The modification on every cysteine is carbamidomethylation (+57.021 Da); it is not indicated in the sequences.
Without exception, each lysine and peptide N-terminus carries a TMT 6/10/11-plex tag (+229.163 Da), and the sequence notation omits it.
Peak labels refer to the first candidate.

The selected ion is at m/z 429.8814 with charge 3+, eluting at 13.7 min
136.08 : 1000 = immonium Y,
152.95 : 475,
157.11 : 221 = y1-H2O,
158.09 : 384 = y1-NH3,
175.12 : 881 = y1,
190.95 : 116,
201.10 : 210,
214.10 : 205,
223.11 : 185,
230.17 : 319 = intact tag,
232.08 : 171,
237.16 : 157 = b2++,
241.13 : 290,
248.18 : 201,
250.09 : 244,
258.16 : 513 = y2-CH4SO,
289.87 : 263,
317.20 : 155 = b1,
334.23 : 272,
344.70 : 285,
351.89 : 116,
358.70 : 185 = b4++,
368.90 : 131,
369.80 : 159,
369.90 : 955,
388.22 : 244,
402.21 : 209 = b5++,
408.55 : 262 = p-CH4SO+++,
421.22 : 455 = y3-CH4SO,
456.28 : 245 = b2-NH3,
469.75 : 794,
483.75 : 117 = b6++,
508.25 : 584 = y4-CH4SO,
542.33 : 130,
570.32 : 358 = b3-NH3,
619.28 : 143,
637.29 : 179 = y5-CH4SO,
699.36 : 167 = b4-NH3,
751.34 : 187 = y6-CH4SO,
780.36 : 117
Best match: SRNESYM(ox)R
Match probability: 0.99
Molecular formula: C49[13C]4H87N16[15N]O18S; Error: -1.3 ppm; Share of listed intensity explained: 54%; Bonds covered: 6 of 7; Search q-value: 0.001; Protein match: Disks large-associated protein 1 (Dlgap1, Q9D415)

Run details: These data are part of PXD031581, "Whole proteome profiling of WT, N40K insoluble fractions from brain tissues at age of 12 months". The sample under study is from Mus musculus. The digest was prepared with trypsin. Acquisition: HCD on Q Exactive HF.